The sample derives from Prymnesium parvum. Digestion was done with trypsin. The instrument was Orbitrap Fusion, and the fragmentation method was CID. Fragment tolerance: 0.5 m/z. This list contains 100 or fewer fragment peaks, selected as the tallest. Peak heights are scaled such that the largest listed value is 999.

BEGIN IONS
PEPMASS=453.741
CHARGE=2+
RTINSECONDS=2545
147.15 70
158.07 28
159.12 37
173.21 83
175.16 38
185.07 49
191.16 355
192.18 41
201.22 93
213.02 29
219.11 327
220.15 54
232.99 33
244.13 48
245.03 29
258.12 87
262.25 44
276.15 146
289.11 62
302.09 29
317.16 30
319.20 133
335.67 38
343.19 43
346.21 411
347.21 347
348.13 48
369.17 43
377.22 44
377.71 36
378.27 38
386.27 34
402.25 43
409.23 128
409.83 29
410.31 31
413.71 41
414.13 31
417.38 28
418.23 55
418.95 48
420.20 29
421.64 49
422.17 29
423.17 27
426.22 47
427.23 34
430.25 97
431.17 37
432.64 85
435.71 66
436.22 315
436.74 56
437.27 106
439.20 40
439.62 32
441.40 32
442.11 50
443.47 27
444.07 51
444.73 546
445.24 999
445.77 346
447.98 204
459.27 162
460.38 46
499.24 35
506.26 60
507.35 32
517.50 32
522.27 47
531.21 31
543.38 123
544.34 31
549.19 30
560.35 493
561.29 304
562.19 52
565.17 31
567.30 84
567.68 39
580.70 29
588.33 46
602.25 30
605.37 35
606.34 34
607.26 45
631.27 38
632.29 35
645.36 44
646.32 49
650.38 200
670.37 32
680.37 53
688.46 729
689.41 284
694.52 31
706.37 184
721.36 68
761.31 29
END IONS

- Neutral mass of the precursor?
  Neutral mass: 905.467 Da; formula: (m/z − 1.00728) × 2.

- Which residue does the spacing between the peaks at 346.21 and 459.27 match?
  The observed gap, 113.06, agrees with the residue mass of leucine or isoleucine (L/I), 113.08.

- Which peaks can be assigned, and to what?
  158.07	y1-NH3
175.16	y1
191.16	a2
201.22	b2-H2O
219.11	b2
258.12	b3-H2O
276.15	b3
289.11	y2
319.20	a4
346.21	y3
409.23	y8-H2O^2
430.25	b5-H2O
431.17	b5-H2O+i
444.73	parent-H2O^2
459.27	y4
460.38	y4+i
543.38	b6-H2O or y5-NH3
560.35	y5
670.37	y7-H2O
688.46	y7
689.41	y7+i

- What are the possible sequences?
  AFGATLGNR
Posterior probability: 0.99